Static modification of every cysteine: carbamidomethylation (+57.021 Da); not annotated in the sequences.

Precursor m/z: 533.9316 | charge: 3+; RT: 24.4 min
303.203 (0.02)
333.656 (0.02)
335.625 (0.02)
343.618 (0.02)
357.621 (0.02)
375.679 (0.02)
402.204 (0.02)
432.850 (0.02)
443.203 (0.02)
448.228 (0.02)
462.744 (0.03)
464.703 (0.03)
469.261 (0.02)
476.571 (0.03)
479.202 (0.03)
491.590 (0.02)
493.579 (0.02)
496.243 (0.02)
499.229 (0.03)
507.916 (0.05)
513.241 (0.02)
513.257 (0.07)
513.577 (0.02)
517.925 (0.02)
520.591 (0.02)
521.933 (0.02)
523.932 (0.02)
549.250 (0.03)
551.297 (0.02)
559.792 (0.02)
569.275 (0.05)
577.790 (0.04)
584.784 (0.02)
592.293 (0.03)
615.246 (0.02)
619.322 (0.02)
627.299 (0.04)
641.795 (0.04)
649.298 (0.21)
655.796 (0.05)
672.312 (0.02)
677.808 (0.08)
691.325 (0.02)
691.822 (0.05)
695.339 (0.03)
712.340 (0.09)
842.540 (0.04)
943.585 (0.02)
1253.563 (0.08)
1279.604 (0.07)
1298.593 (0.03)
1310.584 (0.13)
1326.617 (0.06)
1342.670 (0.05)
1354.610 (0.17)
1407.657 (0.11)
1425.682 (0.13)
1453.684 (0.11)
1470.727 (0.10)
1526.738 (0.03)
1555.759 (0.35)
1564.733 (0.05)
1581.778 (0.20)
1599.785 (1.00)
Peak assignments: no ion series assigned
Best hit: no confident match
Observed mass: 1598.773 Da

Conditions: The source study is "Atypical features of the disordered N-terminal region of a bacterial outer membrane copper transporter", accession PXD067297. The specimen is from Caulobacter vibrioides NA1000. Sample conditions: strain: NA1000; medium: PYE. Enzyme used for proteolysis: trypsin. Acquisition instrument: timsTOF Pro.